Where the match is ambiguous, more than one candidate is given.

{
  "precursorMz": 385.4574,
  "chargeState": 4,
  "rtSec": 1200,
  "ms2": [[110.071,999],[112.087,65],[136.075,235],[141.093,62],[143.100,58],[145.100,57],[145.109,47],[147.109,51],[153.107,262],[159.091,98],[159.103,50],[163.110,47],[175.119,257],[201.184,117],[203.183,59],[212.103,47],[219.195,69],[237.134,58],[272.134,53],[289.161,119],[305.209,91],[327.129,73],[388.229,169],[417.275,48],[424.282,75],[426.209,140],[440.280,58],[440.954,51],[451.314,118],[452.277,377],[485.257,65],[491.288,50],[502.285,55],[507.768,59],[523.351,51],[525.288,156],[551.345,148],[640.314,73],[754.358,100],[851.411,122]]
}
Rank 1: (+304.21)-FVHPNDHVNR
Reliability: 99%
Alternatives: n/a
Elemental formula: C61[13C]7H103N22[15N]O18
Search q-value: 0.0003
Precursor neutral mass: 1537.800 Da
Residues the ladder does not order: none
Explained peaks:
mz,ion
175.12,y1
289.16,y2
388.23,y3
525.29,y4
640.31,y5
754.36,y6
851.41,y7
426.21,y7^2
452.28,b1
551.35,b2
507.77,b6^2
272.13,y2-NH3
424.28,a1
523.35,a2
212.10,int PN
237.13,int VH
327.13,int PND
110.07,imm H
112.09,imm R-NH3

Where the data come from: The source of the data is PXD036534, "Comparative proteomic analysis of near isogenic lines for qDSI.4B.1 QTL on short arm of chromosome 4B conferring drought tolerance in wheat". Derived from Triticum aestivum. Conditions of this sample: strain: near-isogenic line pair qDSI.4B.1-8; material: flag leaf; time: 7 days after anthesis; fraction: 8. Protease for the digest: trypsin. Acquired on Q Exactive HF.